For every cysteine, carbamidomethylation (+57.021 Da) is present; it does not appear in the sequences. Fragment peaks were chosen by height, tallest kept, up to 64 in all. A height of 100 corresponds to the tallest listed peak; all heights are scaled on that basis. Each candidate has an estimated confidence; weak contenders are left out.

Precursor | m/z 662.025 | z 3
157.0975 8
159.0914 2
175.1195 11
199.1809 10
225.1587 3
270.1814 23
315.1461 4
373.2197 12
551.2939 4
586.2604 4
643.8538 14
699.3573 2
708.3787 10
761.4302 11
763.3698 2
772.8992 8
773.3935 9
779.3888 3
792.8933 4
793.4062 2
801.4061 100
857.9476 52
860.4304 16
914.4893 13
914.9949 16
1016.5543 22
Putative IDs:
- GVIIGEENRPGTPIYNVR, very high
PTMs: none
Formula: C87H142N26O27
Backbone bonds with an ion: 10 of 17
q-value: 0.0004
Taxon: Leishmania mexicana
Neutral mass: 1983.053 Da
Fragment matches:
157.0975 8 b_2
159.0914 2 unknown
175.1195 11 y_1
199.1809 10 unknown
225.1587 3 unknown
270.1814 23 b_3
315.1461 4 unknown
373.2197 12 unknown
551.2939 4 y_4
586.2604 4 unknown
643.8538 14 y_11++
699.3573 2 unknown
708.3787 10 y_12++
761.4302 11 y_6
763.3698 2 unknown
772.8992 8 y_13++
773.3935 9 unknown
779.3888 3 unknown
792.8933 4 y_14-NH3++
793.4062 2 unknown
801.4061 100 y_14++
857.9476 52 y_15++
860.4304 16 unknown
914.4893 13 y_16++
914.9949 16 y_16++ M+1
1016.5543 22 y_9

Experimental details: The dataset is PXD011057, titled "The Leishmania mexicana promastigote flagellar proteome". In terms of species, the sample is from Leishmania mexicana MHOM/GT/2001/U1103. The study defines the protein composition of the Leishmania mexicana promastigote flagellum. Promastigotes were deflagellated by calcium shock and mechanical shearing; isolated flagella and deflagellated cell bodies were each split into detergent-soluble and detergent-insoluble fractions, and the four fractions were compared by label-free spectral index quantitation (SINQ) to find proteins enriched in each. The sample: run type: fraction series; time: promastigote stage; material: deflagellated cell bodies; extract: detergent-soluble (1% octylglucoside supernatant); fraction: gel slice 3. Enzyme: trypsin. Data acquired on Q Exactive.